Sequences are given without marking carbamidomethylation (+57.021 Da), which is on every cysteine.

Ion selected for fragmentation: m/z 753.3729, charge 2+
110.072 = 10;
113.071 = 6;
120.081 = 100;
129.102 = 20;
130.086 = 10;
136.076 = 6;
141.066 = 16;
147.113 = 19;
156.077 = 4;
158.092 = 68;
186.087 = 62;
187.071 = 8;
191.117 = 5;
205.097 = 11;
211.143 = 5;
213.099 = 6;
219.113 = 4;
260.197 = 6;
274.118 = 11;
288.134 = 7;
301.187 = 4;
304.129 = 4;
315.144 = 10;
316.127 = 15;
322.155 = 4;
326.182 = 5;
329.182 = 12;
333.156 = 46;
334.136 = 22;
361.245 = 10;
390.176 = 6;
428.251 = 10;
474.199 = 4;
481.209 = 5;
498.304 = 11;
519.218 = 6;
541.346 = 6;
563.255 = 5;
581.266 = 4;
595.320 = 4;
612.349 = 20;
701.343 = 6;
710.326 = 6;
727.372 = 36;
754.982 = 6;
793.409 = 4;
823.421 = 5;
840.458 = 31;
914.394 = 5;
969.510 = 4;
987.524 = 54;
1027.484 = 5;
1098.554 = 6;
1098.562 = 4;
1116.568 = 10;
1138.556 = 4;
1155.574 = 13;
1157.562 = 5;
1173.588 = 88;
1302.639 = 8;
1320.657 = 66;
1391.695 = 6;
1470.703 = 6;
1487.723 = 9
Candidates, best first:
* NAFGEFIDNHTIK [near certain, 99%]
Chemical formula: C68H100N18O21; Theoretical neutral mass: 1504.7310 Da; Precursor error: +0.1 ppm; Explained intensity: 79%; Cleavages seen: 12 of 12; Neutral mass: 1504.731 Da
Marked peaks: 120.081 (F immonium); 1173.588 (y10); 158.092 (a2); 1320.657 (y11); 186.087 (b2); 987.524 (y8); 333.156 (b3); 727.372 (y6); 840.458 (y7); 129.102 (y1-H2O); 612.349 (y5); 147.113 (y1); 316.127 (b3-NH3); 1155.574 (y10-H2O); 498.304 (y4); 205.097 (internal FG); 110.072 (H immonium); 361.245 (y3); 315.144 (b3-H2O); 130.086 (y1-NH3); 1116.568 (y9); 1302.639 (y11-H2O); 187.071 (internal GE); 519.218 (b5); 390.176 (b4); 260.197 (y2); 1391.695 (y12); 191.117 (internal AF-CO); 481.209 (internal FGEF); 1098.562 (y9-H2O); 595.320 (y5-NH3); 969.510 (y8-H2O); 219.113 (internal AF)

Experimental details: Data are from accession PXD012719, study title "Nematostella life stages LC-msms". Material from Nematostella vectensis was analysed. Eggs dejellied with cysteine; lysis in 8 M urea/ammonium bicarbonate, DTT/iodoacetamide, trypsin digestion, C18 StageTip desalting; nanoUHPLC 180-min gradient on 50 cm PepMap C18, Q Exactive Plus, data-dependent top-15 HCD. The proteins had been digested by trypsin. Note that fragments of known charge are reported as if singly charged.